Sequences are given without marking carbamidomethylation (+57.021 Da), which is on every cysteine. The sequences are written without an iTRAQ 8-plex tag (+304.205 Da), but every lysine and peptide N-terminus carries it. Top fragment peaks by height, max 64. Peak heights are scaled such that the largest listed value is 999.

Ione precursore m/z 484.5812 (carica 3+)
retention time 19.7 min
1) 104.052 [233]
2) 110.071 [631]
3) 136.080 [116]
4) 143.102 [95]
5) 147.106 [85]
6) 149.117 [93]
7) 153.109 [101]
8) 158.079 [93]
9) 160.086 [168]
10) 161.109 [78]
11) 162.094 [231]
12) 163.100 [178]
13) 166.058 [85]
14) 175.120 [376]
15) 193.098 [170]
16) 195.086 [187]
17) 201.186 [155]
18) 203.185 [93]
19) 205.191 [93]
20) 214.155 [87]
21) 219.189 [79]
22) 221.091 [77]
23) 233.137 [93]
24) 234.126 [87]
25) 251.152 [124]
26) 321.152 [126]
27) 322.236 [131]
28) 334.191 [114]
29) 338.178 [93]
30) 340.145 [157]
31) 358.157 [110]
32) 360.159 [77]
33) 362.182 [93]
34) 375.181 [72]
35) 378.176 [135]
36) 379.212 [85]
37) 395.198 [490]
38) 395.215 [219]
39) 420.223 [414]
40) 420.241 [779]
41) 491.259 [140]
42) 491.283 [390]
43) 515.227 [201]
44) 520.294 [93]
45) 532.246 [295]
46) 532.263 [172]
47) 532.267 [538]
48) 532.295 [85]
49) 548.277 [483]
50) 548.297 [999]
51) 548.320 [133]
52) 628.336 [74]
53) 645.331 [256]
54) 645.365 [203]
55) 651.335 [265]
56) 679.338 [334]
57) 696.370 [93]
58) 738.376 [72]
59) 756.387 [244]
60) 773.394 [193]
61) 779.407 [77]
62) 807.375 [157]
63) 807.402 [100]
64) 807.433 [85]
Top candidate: DAGMQLHGYR
Confidence in the match: firm, 99%
PTMs: only the fixed ones; Elemental formula: C55[13C]7H98N19[15N]O18S; Mass error: -5.2 ppm; Backbone bonds with an ion: 9 of 9; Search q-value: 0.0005; Protein match: Aspartate aminotransferase (GOT2, A0ABI7W0V2); Protein positions: 128-137; Order not shown by the fragments: none
Matched peaks: 104.052 immonium M, 110.071 immonium H, 175.120 y_1, 193.098 int GY-28, 195.086 int HG, 221.091 int GY, 251.152 int LH, 321.152 y_2-17, 338.178 y_2, 378.176 y_3-17, 379.212 int QLH, 395.198 y_3, 420.241 b_1, 491.283 b_2, 515.227 y_4-17, 520.294 a_3, 532.263 y_4, 548.297 b_3, 679.338 b_4, 756.387 y_6-17, 773.394 y_6, 779.407 a_5, 807.402 b_5

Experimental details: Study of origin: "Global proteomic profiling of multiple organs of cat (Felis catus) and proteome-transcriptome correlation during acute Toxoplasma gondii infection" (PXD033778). Origin (species): Felis catus. Experimental condition: time: 7 days post-infection. Protease: trypsin. Instrument used: TripleTOF 5600.